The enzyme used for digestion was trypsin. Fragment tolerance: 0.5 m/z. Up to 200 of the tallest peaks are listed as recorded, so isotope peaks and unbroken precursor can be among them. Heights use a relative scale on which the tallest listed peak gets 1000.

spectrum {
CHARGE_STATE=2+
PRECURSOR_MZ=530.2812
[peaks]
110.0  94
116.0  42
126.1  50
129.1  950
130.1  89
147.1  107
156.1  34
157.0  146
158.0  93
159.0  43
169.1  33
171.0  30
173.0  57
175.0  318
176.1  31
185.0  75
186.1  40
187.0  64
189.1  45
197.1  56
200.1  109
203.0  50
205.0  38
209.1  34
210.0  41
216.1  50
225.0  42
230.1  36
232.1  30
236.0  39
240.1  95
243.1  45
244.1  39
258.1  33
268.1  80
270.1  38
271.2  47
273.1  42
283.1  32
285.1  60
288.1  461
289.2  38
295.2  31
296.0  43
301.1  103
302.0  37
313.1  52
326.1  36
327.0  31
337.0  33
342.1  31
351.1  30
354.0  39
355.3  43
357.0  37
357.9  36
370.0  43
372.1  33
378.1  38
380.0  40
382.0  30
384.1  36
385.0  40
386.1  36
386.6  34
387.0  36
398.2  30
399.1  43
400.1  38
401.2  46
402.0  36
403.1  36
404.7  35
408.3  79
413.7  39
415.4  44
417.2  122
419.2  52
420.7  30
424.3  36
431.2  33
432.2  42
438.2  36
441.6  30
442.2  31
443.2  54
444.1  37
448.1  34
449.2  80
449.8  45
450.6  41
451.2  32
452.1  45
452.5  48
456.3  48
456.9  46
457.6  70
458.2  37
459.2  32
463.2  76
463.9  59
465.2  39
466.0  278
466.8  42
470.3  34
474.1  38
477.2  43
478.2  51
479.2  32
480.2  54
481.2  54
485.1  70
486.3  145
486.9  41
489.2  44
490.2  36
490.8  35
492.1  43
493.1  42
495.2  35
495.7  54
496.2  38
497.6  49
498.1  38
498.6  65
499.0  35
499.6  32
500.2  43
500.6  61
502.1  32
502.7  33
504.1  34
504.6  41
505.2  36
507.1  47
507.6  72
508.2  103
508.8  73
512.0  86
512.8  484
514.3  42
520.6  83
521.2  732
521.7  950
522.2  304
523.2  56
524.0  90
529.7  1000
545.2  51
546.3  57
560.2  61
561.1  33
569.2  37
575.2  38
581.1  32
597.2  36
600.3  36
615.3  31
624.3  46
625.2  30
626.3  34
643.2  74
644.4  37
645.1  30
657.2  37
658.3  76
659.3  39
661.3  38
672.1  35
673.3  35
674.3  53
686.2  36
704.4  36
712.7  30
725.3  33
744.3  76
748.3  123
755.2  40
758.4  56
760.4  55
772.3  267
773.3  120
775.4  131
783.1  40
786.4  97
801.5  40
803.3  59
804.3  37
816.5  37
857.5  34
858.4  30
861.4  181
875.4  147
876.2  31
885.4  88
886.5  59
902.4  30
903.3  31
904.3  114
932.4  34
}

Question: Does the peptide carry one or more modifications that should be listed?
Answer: No, there is none to report.

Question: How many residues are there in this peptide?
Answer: Length: 8 residues.

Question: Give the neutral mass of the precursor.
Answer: The value is 1058.548 Da, the product of (m/z − 1.00728) and 2.

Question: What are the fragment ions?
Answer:
157.0 y1-H2O
175.0 y1
268.1 b2-NH3
285.1 b2
288.1 y2
417.2 y3
514.3 b4
521.2 p-H2O++
546.3 y4
674.3 y5
772.3 b6
773.3 b6 isotope
775.4 y6
885.4 b7
886.5 b7 isotope

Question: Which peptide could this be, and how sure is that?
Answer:
1. QRTQEELR (confidence 99%)

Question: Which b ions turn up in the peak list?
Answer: b2, b4, b6 and b7.

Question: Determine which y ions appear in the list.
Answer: y1, y2, y3, y4, y5 and y6.

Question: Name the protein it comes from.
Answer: Desmoplakin (DSP, P15924), residues 1648 to 1655.